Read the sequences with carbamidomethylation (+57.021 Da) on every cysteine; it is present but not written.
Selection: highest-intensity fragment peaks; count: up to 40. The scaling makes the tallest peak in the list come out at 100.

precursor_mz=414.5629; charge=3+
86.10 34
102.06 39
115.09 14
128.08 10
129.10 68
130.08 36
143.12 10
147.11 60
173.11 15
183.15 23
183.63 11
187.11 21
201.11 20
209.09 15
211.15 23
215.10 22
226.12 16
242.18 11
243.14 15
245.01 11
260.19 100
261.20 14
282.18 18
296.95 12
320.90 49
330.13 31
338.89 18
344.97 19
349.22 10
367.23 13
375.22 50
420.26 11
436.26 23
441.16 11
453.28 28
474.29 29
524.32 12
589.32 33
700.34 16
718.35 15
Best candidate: NKPLAEDVDLK (prob. 0.99)
Modifications: none; Chemical formula: C54H92N14O19; Cleavages seen: 7 of 10; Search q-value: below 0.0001; Protein's organism: Streptococcus pneumoniae
Annotated peaks: 129.10 y1-H2O+ | 147.11 y1+ | 375.22 y3+ | 102.06 imm E | 86.10 imm L/I | 589.32 y5+ | 330.13 internal-DVD | 474.29 y4+ | 453.28 b4+ | 183.15 internal-PL-CO | 436.26 b4-NH3+ | 211.15 internal-PL | 215.10 internal-DV | 187.11 internal-DV-CO | 282.18 internal-PLA | 226.12 b2-NH3+ | 700.34 y6-H2O+ | 243.14 b2+ | 524.32 b5+ | 242.18 y2-H2O+

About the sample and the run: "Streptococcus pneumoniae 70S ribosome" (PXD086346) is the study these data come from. The sample was sourced from Streptococcus pneumoniae TIGR4. Protease used: trypsin. The peptides were measured on Q Exactive HF.